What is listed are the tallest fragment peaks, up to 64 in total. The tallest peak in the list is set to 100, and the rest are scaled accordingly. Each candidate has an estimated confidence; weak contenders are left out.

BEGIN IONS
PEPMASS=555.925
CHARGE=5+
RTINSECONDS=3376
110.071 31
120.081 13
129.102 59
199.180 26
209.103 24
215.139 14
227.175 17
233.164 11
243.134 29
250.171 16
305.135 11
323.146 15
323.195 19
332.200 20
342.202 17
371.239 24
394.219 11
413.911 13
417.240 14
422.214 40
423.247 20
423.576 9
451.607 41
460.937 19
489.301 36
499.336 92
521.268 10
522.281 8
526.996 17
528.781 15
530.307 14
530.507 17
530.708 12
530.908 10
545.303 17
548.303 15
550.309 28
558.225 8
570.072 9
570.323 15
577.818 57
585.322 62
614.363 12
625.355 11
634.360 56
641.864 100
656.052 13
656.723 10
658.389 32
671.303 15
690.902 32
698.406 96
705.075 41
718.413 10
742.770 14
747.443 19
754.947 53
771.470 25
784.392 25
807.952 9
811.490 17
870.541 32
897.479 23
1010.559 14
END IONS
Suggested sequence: unknown

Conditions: Biological source: Homo sapiens. The spectra were recorded with HCD fragmentation.